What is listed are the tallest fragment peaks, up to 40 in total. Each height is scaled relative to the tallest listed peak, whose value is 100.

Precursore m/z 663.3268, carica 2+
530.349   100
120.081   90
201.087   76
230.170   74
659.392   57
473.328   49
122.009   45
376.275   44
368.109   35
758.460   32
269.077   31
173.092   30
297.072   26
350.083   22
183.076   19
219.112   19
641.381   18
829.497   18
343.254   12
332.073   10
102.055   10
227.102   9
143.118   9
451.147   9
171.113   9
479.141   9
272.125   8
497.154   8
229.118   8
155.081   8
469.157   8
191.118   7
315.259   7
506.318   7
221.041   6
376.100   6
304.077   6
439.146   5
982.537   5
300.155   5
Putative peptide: EAC[+45.9877]FAVEGPK[+229.1629], probability 0.99
Modifications: methylthio (MMTS) blocking on C3 and a TMT 6/10/11-plex tag on K10
Explained intensity: 88%
Bonds covered: 8 of 9
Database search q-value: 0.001
Neutral mass: 1324.639 Da
Order taken from the database: E1-A2
Explained peaks: y1 = 376.275 | y2 = 473.328 | y3 = 530.349 | y4 = 659.392 | y5 = 758.460 | y6 = 829.497 | b2 = 201.087 | b3 = 350.083 | b4 = 497.154 | y4-H2O = 641.381 | b2-H2O = 183.076 | b3-H2O = 332.073 | b4-H2O = 479.141 | a1 = 102.055 | a2 = 173.092 | a4 = 469.157 | int. AV-CO = 143.118 | int. GP = 155.081 | int. AV = 171.113 | int. FA-CO = 191.118 | int. FA = 219.112 | int. AC[+45.9877] = 221.041 | int. VE = 229.118 | int. C[+45.9877]F-CO = 269.077 | int. C[+45.9877]F = 297.072 | int. AVE = 300.155 | int. AC[+45.9877]F = 368.109 | int. AC[+45.9877]FA = 439.146 | F immonium = 120.081 | tag ion = 230.170

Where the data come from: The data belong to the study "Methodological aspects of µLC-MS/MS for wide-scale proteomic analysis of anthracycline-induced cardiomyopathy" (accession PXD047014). The sample analysed here came from Oryctolagus cuniculus. Conditions of this sample: strain: New Zealand White; material: left ventricular myocardium; tmt channels: daunorubicin-treated and saline control, 3 animals each. The proteins underwent trypsin digestion. Note that the data were acquired on Q Exactive with HCD fragmentation.